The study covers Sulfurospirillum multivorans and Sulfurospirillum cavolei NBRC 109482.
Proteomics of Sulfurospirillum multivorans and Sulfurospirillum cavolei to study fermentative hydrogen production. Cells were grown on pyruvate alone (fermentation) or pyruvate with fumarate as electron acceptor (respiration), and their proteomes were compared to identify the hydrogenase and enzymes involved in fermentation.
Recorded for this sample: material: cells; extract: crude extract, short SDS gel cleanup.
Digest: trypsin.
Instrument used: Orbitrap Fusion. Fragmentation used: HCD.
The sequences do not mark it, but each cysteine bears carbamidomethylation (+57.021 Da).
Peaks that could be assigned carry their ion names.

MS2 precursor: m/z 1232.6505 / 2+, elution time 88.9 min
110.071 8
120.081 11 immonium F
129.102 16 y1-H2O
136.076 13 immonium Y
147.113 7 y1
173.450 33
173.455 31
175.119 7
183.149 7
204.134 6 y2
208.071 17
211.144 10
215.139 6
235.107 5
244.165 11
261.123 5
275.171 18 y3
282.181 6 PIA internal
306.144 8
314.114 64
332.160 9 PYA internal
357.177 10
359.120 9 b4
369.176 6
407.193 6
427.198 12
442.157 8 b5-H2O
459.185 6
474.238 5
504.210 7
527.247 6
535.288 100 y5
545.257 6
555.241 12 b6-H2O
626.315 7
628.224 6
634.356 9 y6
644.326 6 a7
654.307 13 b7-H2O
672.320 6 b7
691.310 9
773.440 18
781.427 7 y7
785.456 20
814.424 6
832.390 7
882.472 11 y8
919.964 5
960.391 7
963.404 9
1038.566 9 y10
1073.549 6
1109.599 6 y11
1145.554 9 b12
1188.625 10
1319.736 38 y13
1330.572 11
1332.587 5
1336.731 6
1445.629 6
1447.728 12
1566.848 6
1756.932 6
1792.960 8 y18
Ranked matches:
1. GN(+0.98)ADTIVGGIM(+15.99)VPIAGVTFVPYAGK	good, 95%
Precursor error: +5.9 ppm | Intensity explained: 44% | Bond coverage: 12 of 24 | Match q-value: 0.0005 | Protein: Porin (SMUL_3013, A0AA86DZD5) | Position in protein: 320-344 | Protein's organism: Sulfurospirillum multivorans | Observed mass: 2463.286 Da